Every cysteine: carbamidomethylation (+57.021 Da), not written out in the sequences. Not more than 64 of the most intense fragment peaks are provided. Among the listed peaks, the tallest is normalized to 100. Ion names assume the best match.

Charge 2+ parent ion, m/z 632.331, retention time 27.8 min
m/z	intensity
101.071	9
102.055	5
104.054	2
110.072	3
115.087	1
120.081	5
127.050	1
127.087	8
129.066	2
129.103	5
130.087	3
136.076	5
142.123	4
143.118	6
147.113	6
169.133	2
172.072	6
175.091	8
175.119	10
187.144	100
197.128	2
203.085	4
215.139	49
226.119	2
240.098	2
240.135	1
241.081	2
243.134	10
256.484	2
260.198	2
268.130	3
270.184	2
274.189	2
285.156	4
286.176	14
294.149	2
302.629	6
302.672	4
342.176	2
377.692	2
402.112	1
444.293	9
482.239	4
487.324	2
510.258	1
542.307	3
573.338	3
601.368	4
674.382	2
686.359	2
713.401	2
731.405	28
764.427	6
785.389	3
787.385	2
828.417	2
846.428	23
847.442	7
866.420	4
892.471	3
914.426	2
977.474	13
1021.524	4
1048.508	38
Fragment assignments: 147.113 = y1 +K, 260.198 = y2 +L, 487.324 = y4 +NL, 601.368 = y5 +N, 764.427 = y6 +Y, 1021.524 = y8 +EQ, 243.134 = b2 +LE, 129.103 = y1-H2O, 130.087 = y1-NH3, 215.139 = a2, 101.071 = immonium Q, 102.055 = immonium E, 136.076 = immonium Y
Candidate: LEEQYNNLLK
P(correct): 95%
Alternatives: none found
Chemical formula: C56H90N14O19
Bonds covered: 6 of 9
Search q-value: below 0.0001
Protein's organism: Echinococcus multilocularis
Order not shown by the fragments: L1-E2, E3-Q4, N7-L8

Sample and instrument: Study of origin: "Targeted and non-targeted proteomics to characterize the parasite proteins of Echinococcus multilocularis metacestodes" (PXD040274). Sample from Echinococcus multilocularis. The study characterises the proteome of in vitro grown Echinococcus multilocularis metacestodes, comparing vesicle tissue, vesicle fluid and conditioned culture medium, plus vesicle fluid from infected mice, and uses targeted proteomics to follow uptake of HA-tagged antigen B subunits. Sample conditions: material: metacestode vesicle tissue; method: nanoLC C18, Q Exactive, data-dependent label-free. Protein cleavage by trypsin. Precursor fragmentation: HCD.